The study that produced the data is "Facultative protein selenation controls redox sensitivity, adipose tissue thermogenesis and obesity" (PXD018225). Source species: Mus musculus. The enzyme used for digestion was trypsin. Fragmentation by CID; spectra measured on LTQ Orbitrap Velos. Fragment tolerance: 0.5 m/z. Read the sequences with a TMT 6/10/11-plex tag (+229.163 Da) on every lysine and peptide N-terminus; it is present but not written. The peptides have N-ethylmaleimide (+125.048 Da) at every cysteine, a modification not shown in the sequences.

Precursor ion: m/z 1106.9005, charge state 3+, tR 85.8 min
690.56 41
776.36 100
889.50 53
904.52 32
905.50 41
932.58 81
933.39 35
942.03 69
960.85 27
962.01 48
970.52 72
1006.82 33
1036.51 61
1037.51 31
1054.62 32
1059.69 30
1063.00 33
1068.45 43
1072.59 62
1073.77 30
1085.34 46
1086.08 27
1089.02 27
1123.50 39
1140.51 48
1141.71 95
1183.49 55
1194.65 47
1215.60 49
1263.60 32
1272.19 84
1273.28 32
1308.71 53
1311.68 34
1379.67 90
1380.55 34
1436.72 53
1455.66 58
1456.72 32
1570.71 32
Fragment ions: b12(2+) at 690.56, y4 at 776.36, y5 at 889.50, b7 at 905.50, b17(2+) at 932.58, y14(2+) at 942.03, b18(2+) at 960.85, y15(2+) at 970.52, y6 at 1036.51, y6 M+1 at 1037.51, y17(2+) at 1063.00, b20(2+) at 1068.45, b9 at 1123.50, y7 at 1183.49, b10 at 1194.65, b22(2+) at 1215.60, b23(2+) at 1272.19, b11 at 1308.71, y8 at 1311.68, b12 at 1379.67, b12 M+1 at 1380.55, b13 or b25(2+) at 1436.72, y10 at 1455.66, y10 M+1 at 1456.72, y11 at 1570.71
Proposed peptide: HTGPGILSMANAGPNTN(+0.98)GSQFFICTAK
Posterior probability: 95%
Other contenders: none in contention
Modifications: deamidation on N17; Calculated monoisotopic mass: 3317.6579 Da; Error: +6.6 ppm; Share of listed intensity explained: 68%; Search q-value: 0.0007; Order not fixed by the main ion series: H1-L7, S8-M9, P14-T16, C24-K27